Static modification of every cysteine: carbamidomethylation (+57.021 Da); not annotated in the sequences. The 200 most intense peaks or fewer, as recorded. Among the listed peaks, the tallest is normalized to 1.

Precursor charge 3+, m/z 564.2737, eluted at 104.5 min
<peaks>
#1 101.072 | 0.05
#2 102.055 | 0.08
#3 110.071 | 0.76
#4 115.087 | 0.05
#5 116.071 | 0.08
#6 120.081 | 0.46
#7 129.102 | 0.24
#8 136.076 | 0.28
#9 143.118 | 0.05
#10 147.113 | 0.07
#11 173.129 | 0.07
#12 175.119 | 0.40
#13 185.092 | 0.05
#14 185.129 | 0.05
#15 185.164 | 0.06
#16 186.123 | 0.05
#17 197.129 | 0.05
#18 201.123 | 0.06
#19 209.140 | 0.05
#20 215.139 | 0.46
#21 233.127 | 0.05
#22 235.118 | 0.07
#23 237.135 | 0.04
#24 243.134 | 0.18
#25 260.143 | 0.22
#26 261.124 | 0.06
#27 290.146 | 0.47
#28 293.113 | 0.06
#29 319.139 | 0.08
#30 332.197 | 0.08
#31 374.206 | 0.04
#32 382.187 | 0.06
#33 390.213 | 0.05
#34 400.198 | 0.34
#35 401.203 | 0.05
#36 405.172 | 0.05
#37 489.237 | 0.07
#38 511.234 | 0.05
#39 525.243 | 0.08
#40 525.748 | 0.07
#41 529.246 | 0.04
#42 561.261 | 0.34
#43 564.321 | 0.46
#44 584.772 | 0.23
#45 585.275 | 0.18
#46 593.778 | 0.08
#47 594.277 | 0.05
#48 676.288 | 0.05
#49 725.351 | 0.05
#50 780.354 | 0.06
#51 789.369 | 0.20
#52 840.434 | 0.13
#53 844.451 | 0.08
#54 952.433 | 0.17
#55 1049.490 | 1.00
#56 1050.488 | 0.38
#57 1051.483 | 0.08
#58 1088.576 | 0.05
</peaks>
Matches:
1) LEYVHPYLDGVDDR, probability 0.99
PTMs: none | Elemental formula: C76H111N19O25 | Calculated mass: 1689.7999 Da | Intensity explained: 70% | Bonds covered: 10 of 13 | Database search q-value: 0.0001 | Precursor neutral mass: 1689.799 Da
Identified fragments: 102.055 (E immonium); 110.071 (H immonium); 136.076 (Y immonium); 175.119 (y1); 209.140 (int. VH-CO); 215.139 (a2); 233.127 (int. PY-CO); 235.118 (int. HP); 237.135 (int. VH); 243.134 (b2); 261.124 (int. PY); 290.146 (y2); 293.113 (int. EY); 374.206 (int. PYL); 400.198 (int. YVH); 401.203 (int. YVH 13C); 405.172 (y3); 489.237 (int. PYLD); 525.243 (y9²⁺); 525.748 (y9²⁺ 13C); 561.261 (y5); 584.772 (y10-H2O²⁺); 585.275 (y10-H2O²⁺ 13C); 593.778 (y10²⁺); 594.277 (y10²⁺ 13C); 676.288 (y6); 780.354 (y13-H2O²⁺); 789.369 (y7); 952.433 (y8); 1049.490 (y9); 1050.488 (y9 13C); 1051.483 (y9 13C2)

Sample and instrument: Proteolysis was carried out with trypsin. Instrument used: Q Exactive.